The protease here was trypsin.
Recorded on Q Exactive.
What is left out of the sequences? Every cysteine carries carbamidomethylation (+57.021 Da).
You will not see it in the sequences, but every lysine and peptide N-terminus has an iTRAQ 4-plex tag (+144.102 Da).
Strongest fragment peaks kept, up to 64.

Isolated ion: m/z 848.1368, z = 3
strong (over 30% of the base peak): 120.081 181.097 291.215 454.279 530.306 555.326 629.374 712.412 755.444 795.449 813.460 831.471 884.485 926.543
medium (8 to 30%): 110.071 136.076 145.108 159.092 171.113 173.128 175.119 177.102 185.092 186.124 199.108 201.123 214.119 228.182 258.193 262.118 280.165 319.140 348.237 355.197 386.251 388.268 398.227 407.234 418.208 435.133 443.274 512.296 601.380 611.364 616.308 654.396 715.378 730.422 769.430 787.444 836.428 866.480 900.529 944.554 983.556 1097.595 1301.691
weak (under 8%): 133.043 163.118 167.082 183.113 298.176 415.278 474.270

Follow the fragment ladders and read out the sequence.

The precursor m/z of 848.1368 at charge 3+ translates to a neutral mass of 2541.389 Da.

Starting from water plus a proton (19.018), the y series reads from the C-terminus:
y1 291.215: +272.197 = K(+144.10)
y2 454.279: +163.064 = Y
y3 555.326: +101.047 = T
y4 654.396: +99.070 = V
y5 755.444: +101.048 = T
y6 884.485: +129.041 = E
y7 983.556: +99.071 = V
y8 1097.595: +114.039 = N
y10 1301.691: +204.096 = tentatively F + G, order unknown
Gap between the last y ion and the whole peptide (MH+): 1240.70 = residues not identified by this step

b series, N-terminal end first, starting from the mass of a proton (1.007):
b1 258.193: +257.186 = L/I with the terminal +144.10
b3 443.274: +185.081 = tentatively A + N, or G + Q, order unknown
b4 530.306: +87.032 = S
b5 629.374: +99.068 = V
b6 730.422: +101.048 = T
b7 831.471: +101.049 = T
b8 944.554: +113.083 = L/I

From b 944.554, y 1301.691 and the neutral mass: 297.16 = residues not identified by this step

Together the steps give L<185.081>SVTTL<297.16><204.096>NVETVTYK, with each open stretch written as its mass. Mass does not tell L from I, so L stands for either.

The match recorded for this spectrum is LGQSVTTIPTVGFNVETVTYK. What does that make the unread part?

- GQ: calculated 185.080, observed 185.081
- PTV: calculated 297.169, observed 297.16
- GF: calculated 204.090, observed 204.096
Whole peptide: calculated 2541.393 Da, measured 2541.389.

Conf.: 99%
Fragment annotation:
m/z 813.460: b7-H2O
m/z 291.215: y1
m/z 555.326: y3
m/z 454.279: y2
m/z 926.543: b8-H2O
m/z 629.374: b5
m/z 884.485: y6
m/z 530.306: b4
m/z 831.471: b7
m/z 120.081: imm(F)
m/z 712.412: b6-H2O
m/z 755.444: y5
m/z 181.097: internal PT-H2O
m/z 443.274: b3
m/z 611.364: b5-H2O
m/z 654.396: y4
m/z 944.554: b8
m/z 730.422: b6
m/z 512.296: b4-H2O
m/z 145.108: whole tag
m/z 199.108: internal PT
m/z 136.076: imm(Y)
m/z 171.113: internal PT-CO
m/z 601.380: a5
m/z 280.165: internal PTV-H2O
m/z 983.556: y7
m/z 355.197: internal PTVG
m/z 418.208: internal VGFN
m/z 262.118: internal FN
m/z 866.480: y6-H2O
m/z 616.308: internal PTVGFN
m/z 258.193: b1
m/z 173.128: internal VT-CO
m/z 186.124: internal NV-CO
m/z 319.140: internal GFN
m/z 1097.595: y8
m/z 1301.691: y10
m/z 201.123: internal VT
m/z 214.119: internal NV
m/z 415.278: a3
m/z 183.113: internal VT-H2O
m/z 298.176: internal PTV